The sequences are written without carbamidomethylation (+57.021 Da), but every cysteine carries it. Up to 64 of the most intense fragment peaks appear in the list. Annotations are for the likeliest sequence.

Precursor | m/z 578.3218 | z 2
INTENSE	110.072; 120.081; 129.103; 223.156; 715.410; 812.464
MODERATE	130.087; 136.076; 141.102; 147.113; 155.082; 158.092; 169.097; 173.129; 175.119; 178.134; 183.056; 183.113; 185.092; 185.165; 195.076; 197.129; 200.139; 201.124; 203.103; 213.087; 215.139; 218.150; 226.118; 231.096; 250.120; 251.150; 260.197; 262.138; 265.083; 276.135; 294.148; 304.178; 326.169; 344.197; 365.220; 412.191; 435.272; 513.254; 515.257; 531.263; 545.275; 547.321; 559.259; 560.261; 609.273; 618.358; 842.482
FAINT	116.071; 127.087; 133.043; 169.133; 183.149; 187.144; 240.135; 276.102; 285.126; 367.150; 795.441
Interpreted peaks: 175.12 = y1 | 547.32 = y5 | 618.36 = y6 | 715.41 = y7 | 812.46 = y8 | 231.10 = b2 | 158.09 = y1-NH3 | 795.44 = y8-NH3 | 213.09 = b2-H2O | 326.17 = b3-H2O | 203.10 = a2 | 240.14 = int PAA
ID: ETLPPAATLSR [very strong]
Cleavages seen: 6 of 10; Observed mass: 1154.629 Da

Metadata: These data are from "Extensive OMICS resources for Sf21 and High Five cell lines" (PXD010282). Organisms in this study: Spodoptera frugiperda and Trichoplusia ni. Recorded for this sample: strain: Sf21; material: cells; extract: tryptic peptides, high pH reversed-phase prefractionated; method: MaxQuant Andromeda peak list, HCD FTMS. Digest: trypsin. Fragment m/z values are singly charged equivalents where a charge could be assigned, and as recorded otherwise.